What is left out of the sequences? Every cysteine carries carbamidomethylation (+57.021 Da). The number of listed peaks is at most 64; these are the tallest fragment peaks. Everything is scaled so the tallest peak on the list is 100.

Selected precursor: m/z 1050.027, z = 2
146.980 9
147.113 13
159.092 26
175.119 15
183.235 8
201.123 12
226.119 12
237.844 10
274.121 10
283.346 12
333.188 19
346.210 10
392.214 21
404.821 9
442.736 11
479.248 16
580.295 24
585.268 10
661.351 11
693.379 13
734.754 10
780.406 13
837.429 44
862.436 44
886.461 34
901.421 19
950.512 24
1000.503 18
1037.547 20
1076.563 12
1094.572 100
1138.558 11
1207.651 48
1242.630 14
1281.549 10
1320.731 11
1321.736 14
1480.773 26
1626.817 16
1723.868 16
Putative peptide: LSTTSECLLGSLGSLTSSTGK
Confidence: 0.99
Lower-ranked matches: none
Modifications: only the fixed ones; Elemental formula: C86H151N23O35S; Explained intensity: 54%; Species: Dicentrarchus labrax; Order not shown by the fragments: L1-S2, T3-E6, S18-G20
Fragment annotation:
147.113  y1
392.214  y4
479.248  y5
580.295  y6
693.379  y7
780.406  y8
837.429  y9
950.512  y10
1037.547  y11
1094.572  y12
1207.651  y13
1320.731  y14
1480.773  y15
201.123  b2
1076.563  y12-H2O
274.121  CL internal
1321.736  y14 M+1

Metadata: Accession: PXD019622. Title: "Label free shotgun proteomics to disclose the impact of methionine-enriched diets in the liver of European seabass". Organism: Dicentrarchus labrax. The proteins underwent trypsin digestion. The mass spectrometer was Q Exactive.